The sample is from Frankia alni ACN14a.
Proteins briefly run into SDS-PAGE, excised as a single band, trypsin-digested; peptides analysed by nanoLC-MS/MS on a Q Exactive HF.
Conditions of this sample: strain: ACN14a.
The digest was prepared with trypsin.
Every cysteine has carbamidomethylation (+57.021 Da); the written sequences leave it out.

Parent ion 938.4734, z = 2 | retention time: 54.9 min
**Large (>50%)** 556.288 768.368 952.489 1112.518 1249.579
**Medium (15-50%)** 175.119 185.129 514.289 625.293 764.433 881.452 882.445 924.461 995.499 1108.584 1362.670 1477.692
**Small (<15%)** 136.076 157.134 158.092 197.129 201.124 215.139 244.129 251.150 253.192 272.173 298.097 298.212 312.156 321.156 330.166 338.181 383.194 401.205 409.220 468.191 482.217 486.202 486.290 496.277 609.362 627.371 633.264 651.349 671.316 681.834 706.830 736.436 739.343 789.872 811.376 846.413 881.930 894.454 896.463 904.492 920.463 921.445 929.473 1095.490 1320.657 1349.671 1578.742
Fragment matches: y1 (175.119), y2 (338.181), y3 (409.220), y4 (556.288), y5 (671.316), y6 (768.368), y7 (881.452), y8 (952.489), y9 (1112.518), y10 (1249.579), y10²⁺ (625.293), y11 (1362.670), y11²⁺ (681.834), y12 (1477.692), y12²⁺ (739.343), y13 (1578.742), y13²⁺ (789.872), y14²⁺ (846.413), y15²⁺ (881.930), b2 (185.129), b3 (298.212), b5 (514.289), b6 (627.371), b7 (764.433), b8 (924.461), b9 (995.499), b10 (1108.584), b12 (1320.657), y1-NH3 (158.092), y2-NH3 (321.156), y9-NH3 (1095.490), b5-H2O (496.277), b6-H2O (609.362), a2 (157.134), a5 (486.290), a7 (736.436), a8 (896.463), parent-H2O²⁺ (929.473), internal LT-H2O (197.129), internal LT (215.139), internal LH (251.150), internal HC (298.097), internal LTD-H2O (312.156), internal LTD (330.166), internal ALTD (401.205), internal LHCA (482.217), immonium Y (136.076)
Match: LALTDLHCALPDFAYR
Assignment confidence: 99%
Molecular formula: C85H130N22O24S
Error: -1.4 ppm
Intensity explained: 87%
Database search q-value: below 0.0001
Source protein: Isopentenyl-diphosphate Delta-isomerase (idi, Q0RBQ7)
Species: Frankia alni
Measured neutral mass: 1874.932 Da
Stretches of unproven order: none